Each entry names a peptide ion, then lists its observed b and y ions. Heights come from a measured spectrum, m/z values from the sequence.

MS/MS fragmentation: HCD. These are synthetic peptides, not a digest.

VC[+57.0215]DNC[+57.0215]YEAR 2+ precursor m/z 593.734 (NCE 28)
175.119 Th, 64 [y(1)]
246.156 Th, 157 [y(2)]
260.106 Th, 370 [b(2)]
375.133 Th, 69 [b(3)]
375.199 Th, 115 [y(3)]
406.671 Th, 6 [y(6)^2]
489.176 Th, 48 [b(4)]
538.262 Th, 180 [y(4)]
544.200 Th, 702 [y(8)^2]
649.207 Th, 22 [b(5)]
698.293 Th, 158 [y(5)]
812.336 Th, 264 [y(6)]
927.362 Th, 999 [y(7)]
941.313 Th, 4 [b(7)]
1087.393 Th, 238 [y(8)]

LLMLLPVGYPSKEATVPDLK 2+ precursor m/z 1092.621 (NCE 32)
147.113 Th, 56 [y(1)]
227.175 Th, 445 [b(2)]
260.197 Th, 232 [y(2)]
358.216 Th, 999 [b(3)]
471.300 Th, 617 [b(4)]
472.277 Th, 511 [y(4)]
571.345 Th, 38 [y(5)]
584.384 Th, 119 [b(5)]
592.830 Th, 12 [y(11)^2]
672.393 Th, 14 [y(6)]
702.872 Th, 9 [y(13)^2]
743.430 Th, 33 [y(7)]
752.406 Th, 14 [y(14)^2]
800.933 Th, 361 [y(15)^2]
857.475 Th, 70 [y(16)^2]
872.472 Th, 36 [y(8)]
1000.590 Th, 49 [b(9)]
1087.599 Th, 13 [y(10)]
1184.652 Th, 237 [y(11)]
1347.715 Th, 31 [y(12)]
1404.737 Th, 86 [y(13)]
1503.805 Th, 10 [y(14)]
1600.858 Th, 301 [y(15)]
1713.942 Th, 39 [y(16)]

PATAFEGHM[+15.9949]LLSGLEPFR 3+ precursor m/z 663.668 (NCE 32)
169.097 Th, 650 [b(2)]
175.119 Th, 105 [y(1)]
210.124 Th, 10 [y(3)^2]
270.145 Th, 246 [b(3)]
322.187 Th, 16 [y(2)]
341.182 Th, 111 [b(4)]
403.214 Th, 33 [y(7)^2]
406.190 Th, 269 [b(8)^2]
419.240 Th, 494 [y(3)]
479.708 Th, 527 [b(9)^2]
488.250 Th, 28 [b(5)]
536.250 Th, 216 [b(10)^2]
548.283 Th, 166 [y(4)]
592.792 Th, 23 [b(11)^2]
617.293 Th, 25 [b(6)]
658.345 Th, 119 [y(11)^2]
661.367 Th, 79 [y(5)]
664.819 Th, 17 [b(13)^2]
674.314 Th, 32 [b(7)]
686.856 Th, 106 [y(12)^2]
718.388 Th, 373 [y(6)]
751.377 Th, 80 [y(13)^2]
805.420 Th, 999 [y(7)]
811.373 Th, 62 [b(8)]
824.911 Th, 165 [y(14)^2]
860.430 Th, 156 [y(15)^2]
910.954 Th, 295 [y(16)^2]
918.504 Th, 460 [y(8)]
946.472 Th, 193 [y(17)^2]
958.409 Th, 21 [b(9)]
1031.588 Th, 314 [y(9)]
1071.493 Th, 30 [b(10)]
1178.624 Th, 91 [y(10)]
1315.683 Th, 17 [y(11)]
1372.704 Th, 33 [y(12)]
1501.747 Th, 8 [y(13)]

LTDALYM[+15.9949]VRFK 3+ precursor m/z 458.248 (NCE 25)
147.113 Th, 79 [y(1)]
215.139 Th, 330 [b(2)]
294.181 Th, 16 [y(2)]
401.203 Th, 25 [b(4)]
430.228 Th, 84 [y(6)^2]
450.282 Th, 27 [y(3)]
486.770 Th, 90 [y(7)^2]
522.289 Th, 156 [y(8)^2]
540.281 Th, 13 [b(9)^2]
549.351 Th, 42 [y(4)]
579.802 Th, 999 [y(9)^2]
630.326 Th, 691 [y(10)^2]
696.386 Th, 72 [y(5)]
859.449 Th, 129 [y(6)]
972.534 Th, 21 [y(7)]
1043.571 Th, 12 [y(8)]